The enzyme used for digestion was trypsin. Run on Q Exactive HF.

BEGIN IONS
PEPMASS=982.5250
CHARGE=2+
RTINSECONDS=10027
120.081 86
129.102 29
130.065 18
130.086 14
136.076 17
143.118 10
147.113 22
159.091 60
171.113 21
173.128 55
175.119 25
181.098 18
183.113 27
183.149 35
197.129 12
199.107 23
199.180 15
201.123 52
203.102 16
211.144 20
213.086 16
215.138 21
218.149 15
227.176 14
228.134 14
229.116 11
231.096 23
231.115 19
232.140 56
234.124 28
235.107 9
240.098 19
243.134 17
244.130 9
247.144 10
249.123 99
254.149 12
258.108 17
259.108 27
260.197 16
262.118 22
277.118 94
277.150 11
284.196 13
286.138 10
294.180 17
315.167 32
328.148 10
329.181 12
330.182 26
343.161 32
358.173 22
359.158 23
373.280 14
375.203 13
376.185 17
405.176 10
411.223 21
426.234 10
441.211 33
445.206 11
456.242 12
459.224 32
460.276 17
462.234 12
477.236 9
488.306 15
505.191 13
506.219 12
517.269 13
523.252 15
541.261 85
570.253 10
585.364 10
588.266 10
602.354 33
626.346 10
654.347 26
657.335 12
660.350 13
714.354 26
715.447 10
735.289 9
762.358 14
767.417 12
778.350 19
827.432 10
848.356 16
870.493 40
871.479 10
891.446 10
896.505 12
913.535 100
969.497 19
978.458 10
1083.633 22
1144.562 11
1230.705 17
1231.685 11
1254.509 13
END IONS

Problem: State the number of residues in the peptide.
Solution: The peptide has 17 residues.

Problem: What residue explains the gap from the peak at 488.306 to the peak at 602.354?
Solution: They sit 114.048 apart, and that matches asparagine (N) (residue mass 114.043).

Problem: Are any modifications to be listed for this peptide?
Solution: The answer is no.

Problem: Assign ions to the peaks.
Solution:
ion	m/z
y1	147.11
y2	260.20
y3	373.28
y4	488.31
y5	602.35
y8	913.54
y10	1083.63
y11	1230.71
b2	277.12
b3	376.19
b4	477.24
y1-H2O	129.10
y1-NH3	130.09
y8-NH3	896.51
b2-H2O	259.11
b3-H2O	358.17
b4-H2O	459.22
b5-H2O	588.27
a2	249.12
internal TIN	329.18
internal IND	343.16
internal TEQ	359.16
internal EQF	405.18
internal PTIN	426.23
internal INDI	456.24
internal PTIND	541.26
internal PTINDI	654.35
F immonium	120.08

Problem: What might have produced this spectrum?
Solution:
1. EFVTEQFGLPTINDILK (0.99)
Further peaks fit a co-eluting peptide: SLNFLDFEQPIAELEAK (2+, m/z 982.50): b2 201.12, y2 218.15, b3 315.17, y4 460.28, b4 462.23, y8 870.49